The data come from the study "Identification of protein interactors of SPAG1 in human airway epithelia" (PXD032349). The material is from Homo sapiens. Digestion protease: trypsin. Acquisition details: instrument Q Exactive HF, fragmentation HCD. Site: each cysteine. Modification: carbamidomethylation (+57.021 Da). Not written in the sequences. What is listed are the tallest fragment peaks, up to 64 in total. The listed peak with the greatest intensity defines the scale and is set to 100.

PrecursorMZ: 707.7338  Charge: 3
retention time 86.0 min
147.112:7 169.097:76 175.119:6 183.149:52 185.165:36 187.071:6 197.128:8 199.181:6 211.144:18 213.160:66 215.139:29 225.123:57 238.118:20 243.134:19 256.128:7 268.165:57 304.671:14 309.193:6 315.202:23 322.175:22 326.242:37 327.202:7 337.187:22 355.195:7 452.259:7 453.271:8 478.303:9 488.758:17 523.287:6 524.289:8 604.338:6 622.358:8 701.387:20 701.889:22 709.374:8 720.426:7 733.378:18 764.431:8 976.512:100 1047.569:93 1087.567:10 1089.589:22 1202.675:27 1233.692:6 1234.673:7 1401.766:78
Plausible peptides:
  (+42.01)-LSPIPAVPASVPLQAWHPAK	40%
  none of these	60%
Observed mass: 2120.180 Da
Annotated peaks: 147.112 = y1 | 315.202 = y3 | 452.259 = y4 | 709.374 = y6 | 355.195 = y6^2 | 1047.569 = y9 | 524.289 = y9^2 | 1233.692 = y11 | 1401.766 = y13 | 701.387 = y13^2 | 243.134 = b2 | 453.271 = b4 | 720.426 = b7 | 225.123 = b2-18 | 322.175 = b3-18 | 215.139 = a2 | 238.118 = int PAS-18 | 256.128 = int PAS | 268.165 = int PAV | 478.303 = int PIPAV | 523.287 = int PAVPAS | 733.378 = int PLQAWH | 701.889 = y13^2 iso1